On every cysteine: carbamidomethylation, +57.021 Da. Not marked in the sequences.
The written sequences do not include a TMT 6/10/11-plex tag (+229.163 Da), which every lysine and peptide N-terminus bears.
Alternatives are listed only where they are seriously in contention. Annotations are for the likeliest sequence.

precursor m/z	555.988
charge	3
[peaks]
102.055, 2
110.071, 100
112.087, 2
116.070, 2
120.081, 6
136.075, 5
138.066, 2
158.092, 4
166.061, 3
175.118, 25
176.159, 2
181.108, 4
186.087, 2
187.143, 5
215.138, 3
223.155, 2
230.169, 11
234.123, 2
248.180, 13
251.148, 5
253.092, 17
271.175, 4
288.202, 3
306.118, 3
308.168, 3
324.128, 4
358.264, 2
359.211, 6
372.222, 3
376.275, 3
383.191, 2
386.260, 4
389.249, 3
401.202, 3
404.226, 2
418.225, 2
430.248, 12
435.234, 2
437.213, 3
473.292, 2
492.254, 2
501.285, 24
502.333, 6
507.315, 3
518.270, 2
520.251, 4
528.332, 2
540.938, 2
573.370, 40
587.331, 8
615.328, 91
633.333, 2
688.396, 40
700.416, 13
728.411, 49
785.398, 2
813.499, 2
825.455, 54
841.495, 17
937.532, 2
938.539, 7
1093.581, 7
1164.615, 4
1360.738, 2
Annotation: 175.118 = y1+, 288.202 = y2+, 389.249 = y3+, 502.333 = y4+, 573.370 = y5+, 688.396 = y6+, 825.455 = y7+, 938.539 = y8+, 359.211 = b1+, 430.248 = b2+, 501.285 = b3+, 615.328 = b4+, 728.411 = b5+, 841.495 = b6+, 1093.581 = b8+, 1164.615 = b9+, 158.092 = y1-NH3+, 271.175 = y2-NH3+, 372.222 = y3-NH3+, 404.226 = y7-H2O++, 1360.738 = b11-H2O+, 473.292 = a3+, 587.331 = a4+, 700.416 = a5+, 813.499 = a6+, 186.087 = AN internal, 187.143 = LT-CO internal, 215.138 = LT internal, 223.155 = LH-CO internal, 251.148 = LH internal, 253.092 = HD internal, 324.128 = HDA internal, 401.202 = DALT internal, 437.213 = LHDA internal, 102.055 = imm. E, 110.071 = imm. H, 112.087 = imm. R-NH3, 230.169 = intact tag
Peptide matches:
#1 EAANLLHDALTIR: 0.99
Theoretical neutral mass: 1664.9413 Da
Explained intensity: 88%
Backbone bonds with an ion: 12 of 12
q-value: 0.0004
Protein match: Kinesin light chain (NEMVEDRAFT_v1g164652, A7RZV0)
Position in protein: 256-268
Species: Nematostella vectensis
Precursor neutral mass: 1664.942 Da
Residues the ladder does not order: none

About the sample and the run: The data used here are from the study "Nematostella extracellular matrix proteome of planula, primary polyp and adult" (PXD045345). Taxonomy: Nematostella vectensis. enzyme=trypsin. Acquisition instrument: Q Exactive.